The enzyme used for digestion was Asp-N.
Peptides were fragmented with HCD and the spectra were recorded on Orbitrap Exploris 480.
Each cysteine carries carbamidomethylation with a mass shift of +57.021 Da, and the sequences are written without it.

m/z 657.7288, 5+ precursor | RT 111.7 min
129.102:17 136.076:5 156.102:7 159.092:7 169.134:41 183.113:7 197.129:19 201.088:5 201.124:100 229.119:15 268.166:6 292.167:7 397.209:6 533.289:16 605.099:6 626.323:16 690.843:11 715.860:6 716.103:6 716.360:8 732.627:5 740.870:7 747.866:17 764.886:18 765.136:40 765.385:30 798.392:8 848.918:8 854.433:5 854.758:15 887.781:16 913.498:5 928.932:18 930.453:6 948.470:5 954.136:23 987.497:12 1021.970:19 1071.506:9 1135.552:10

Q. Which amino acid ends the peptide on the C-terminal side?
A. Methionine, M.

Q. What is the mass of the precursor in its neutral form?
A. By the relation M = (m/z − 1.00728) × 5, M is 3283.608 Da.

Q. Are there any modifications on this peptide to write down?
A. No, none to report.

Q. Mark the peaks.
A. 533.289 (y8^2), 626.323 (y10^2 +GE), 690.843 (y11^2 +E), 747.866 (y12^2 +N), 798.392 (y13^2 +T), 848.918 (y14^2 +T), 928.932 (y15^2 +C), 1021.970 (y16^2 +W), 1071.506 (y17^2 +V), 1135.552 (y18^2 +K), 854.433 (y20^3 +YK), 930.453 (y22^3 +EV), 954.136 (y23^3 +A), 229.119 (b2 +DL), 201.124 (a2), 169.134 (internal PV-CO), 197.129 (internal PV), 201.088 (internal AE), 268.166 (internal PVA), 292.167 (internal YK), 397.209 (internal PVAE), 136.076 (immonium Y), 159.092 (immonium W)

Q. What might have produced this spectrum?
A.
* DLPVAEVYKKVWCTTNEGEPMRIVYRM | 99%